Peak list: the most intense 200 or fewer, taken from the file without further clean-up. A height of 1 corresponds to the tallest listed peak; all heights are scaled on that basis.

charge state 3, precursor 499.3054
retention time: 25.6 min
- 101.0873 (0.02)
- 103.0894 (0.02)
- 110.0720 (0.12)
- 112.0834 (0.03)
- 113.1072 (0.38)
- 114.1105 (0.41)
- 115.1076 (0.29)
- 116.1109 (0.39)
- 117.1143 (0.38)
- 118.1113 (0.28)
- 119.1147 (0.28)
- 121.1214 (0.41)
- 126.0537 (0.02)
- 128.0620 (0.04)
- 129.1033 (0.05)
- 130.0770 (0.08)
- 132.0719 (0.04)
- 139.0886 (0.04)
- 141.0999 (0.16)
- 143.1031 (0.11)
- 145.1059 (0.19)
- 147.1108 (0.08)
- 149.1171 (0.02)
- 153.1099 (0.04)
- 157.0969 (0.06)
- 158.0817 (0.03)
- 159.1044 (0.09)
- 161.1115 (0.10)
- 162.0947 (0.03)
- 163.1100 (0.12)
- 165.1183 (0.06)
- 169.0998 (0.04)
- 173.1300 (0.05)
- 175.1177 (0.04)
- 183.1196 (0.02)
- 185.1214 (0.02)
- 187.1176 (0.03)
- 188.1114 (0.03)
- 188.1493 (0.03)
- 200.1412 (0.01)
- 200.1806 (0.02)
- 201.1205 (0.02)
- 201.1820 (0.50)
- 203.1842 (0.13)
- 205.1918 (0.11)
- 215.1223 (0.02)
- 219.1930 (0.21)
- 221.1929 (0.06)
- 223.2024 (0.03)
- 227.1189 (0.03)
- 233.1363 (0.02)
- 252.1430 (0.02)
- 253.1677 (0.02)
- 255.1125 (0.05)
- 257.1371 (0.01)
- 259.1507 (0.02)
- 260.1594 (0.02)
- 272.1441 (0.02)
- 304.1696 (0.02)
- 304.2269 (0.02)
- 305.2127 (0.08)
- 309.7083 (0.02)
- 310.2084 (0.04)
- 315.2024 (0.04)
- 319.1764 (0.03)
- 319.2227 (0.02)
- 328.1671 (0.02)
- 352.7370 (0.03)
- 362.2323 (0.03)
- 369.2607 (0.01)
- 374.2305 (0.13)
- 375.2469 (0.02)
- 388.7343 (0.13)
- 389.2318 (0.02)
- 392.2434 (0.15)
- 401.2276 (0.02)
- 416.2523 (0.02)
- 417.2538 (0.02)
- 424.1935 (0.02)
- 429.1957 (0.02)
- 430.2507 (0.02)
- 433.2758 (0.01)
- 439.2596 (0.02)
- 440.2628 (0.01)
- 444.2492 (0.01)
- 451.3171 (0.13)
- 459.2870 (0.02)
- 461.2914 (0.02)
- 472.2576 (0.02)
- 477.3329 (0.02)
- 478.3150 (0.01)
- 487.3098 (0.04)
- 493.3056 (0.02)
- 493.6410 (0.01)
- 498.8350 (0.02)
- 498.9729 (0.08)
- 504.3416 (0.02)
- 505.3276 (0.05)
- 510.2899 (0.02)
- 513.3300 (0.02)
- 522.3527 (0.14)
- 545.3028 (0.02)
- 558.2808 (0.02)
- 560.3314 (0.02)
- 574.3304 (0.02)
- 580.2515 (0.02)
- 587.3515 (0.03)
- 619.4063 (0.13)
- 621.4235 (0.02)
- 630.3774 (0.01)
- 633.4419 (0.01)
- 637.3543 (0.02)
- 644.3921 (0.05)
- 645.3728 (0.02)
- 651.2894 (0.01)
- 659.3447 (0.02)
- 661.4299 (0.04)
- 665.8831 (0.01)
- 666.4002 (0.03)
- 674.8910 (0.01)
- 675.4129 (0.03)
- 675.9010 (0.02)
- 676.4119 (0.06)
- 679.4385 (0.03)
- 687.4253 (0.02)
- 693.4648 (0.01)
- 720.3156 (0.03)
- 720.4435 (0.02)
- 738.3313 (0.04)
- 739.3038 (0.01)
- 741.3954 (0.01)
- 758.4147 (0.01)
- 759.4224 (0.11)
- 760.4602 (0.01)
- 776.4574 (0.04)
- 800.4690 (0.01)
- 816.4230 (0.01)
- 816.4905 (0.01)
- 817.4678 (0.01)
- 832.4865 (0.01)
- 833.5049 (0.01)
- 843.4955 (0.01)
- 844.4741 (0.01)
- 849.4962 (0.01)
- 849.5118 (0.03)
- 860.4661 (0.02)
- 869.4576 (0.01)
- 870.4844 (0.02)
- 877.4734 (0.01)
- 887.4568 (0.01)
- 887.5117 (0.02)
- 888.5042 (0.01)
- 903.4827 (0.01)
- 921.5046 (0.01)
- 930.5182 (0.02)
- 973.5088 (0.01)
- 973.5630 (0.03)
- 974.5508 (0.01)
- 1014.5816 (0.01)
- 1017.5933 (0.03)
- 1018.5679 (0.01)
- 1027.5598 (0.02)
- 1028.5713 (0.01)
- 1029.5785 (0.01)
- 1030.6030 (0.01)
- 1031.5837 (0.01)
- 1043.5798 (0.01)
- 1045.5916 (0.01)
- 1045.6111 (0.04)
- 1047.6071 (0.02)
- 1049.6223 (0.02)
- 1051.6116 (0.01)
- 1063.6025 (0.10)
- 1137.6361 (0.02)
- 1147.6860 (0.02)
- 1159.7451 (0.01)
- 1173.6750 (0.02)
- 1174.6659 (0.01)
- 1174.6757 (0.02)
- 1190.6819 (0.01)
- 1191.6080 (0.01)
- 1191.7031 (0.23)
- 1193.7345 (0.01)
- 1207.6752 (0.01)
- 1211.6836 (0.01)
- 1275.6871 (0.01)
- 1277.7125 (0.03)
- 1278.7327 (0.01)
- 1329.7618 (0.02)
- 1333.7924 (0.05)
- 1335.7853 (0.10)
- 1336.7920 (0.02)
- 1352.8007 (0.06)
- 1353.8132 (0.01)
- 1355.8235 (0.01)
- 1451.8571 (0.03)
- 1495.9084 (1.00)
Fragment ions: 451.32 (y1 +K[iTRAQ8plex]), 522.35 (y2 +A), 619.41 (y3 +P), 310.21 (y3(2+)), 720.44 (y4 +T), 392.24 (b1 +[iTRAQ8plex]-S), 505.33 (b2 +I), 661.43 (b3 +R), 776.46 (b4 +D), 388.73 (b4(2+)), 439.26 (b5(2+) +T), 974.55 (b6 +P), 1045.61 (b7 +A), 504.34 (y2-H2O), 253.17 (y2-NH3(2+)), 817.47 (y5-H2O), 973.56 (y6-H2O), 487.31 (b2-H2O), 644.39 (b3-NH3), 759.42 (b4-NH3), 860.47 (b5-NH3), 430.25 (b5-H2O(2+)), 477.33 (a2), 633.44 (a3), 1017.59 (a7), 493.31 (prec-H2O(3+)), 1495.91 (prec), 305.21 (tag ion), 113.11 (tag reporter), 114.11 (tag reporter), 115.11 (tag reporter), 116.11 (tag reporter), 117.11 (tag reporter), 118.11 (tag reporter), 119.11 (tag reporter), 121.12 (tag reporter), 493.64 (prec-H2O(3+) isotope)
Possible sequences:
#1 [iTRAQ8plex]-SIRDTPAK[iTRAQ8plex]	0.99
PTMs: an iTRAQ 8-plex tag on the N-terminus and an iTRAQ 8-plex tag on K8 | Explained intensity: 48% | Bonds covered: 7 of 7

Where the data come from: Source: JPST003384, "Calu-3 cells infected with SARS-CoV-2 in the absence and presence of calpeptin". The sample derives from Homo sapiens. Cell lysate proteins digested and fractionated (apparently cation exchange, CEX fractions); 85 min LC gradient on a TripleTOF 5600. Sample details: strain: Calu-3; material: cells. Digestion enzyme: trypsin. Data acquired on TripleTOF 5600.